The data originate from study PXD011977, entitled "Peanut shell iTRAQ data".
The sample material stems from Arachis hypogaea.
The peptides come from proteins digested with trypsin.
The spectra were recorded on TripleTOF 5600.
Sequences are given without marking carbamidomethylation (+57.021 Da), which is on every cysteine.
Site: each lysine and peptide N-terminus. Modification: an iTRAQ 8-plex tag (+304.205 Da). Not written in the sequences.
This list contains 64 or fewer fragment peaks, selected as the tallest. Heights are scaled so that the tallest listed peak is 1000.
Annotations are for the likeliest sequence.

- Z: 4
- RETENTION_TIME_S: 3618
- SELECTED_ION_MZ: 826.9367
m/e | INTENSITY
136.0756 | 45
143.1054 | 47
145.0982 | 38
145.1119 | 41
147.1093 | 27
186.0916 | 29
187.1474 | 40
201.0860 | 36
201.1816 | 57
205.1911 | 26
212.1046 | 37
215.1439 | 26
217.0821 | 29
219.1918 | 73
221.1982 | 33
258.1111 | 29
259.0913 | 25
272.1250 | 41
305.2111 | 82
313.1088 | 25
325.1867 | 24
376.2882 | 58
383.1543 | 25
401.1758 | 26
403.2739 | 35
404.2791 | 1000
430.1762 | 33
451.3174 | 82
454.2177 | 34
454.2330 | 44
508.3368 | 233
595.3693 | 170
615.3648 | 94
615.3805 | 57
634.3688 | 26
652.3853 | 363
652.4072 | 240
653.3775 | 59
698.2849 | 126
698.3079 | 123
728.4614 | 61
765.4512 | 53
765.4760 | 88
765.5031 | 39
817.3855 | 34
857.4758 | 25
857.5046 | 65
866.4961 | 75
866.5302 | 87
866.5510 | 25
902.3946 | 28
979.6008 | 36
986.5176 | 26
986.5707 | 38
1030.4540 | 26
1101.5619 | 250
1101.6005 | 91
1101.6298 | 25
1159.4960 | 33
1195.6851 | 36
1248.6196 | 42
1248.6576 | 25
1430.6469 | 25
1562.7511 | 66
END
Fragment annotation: b1 = 404.2791 | y4 = 652.3853 | b7 = 1101.5619 | y2 = 508.3368 | y3 = 595.3693 | y5 = 765.4760 | y6 = 866.5302 | whole tag = 305.2111 | y1 = 451.3174 | b11 = 1562.7511 | b5 = 857.5046 | b4 = 728.4614 | a1 = 376.2882 | b3 = 615.3805 | immonium Y = 136.0756 | internal-EAA = 272.1250 | internal-PN = 212.1046 | y7 = 979.6008 | internal-EA = 201.0860 | y9 = 1195.6851 | internal-SE = 217.0821 | internal-EE = 259.0913 | b8 = 1248.6576 | internal-PNL = 325.1867
Rank 1: VPNLEEDFGQEAAEYLSELTLGSGK [99%]
PTMs: only the fixed ones | Molecular formula: C132[13C]14H230N34[15N]2O50 | Theoretical neutral mass: 3303.6972 Da | Bond coverage: 15 of 24 | Observed mass: 3303.718 Da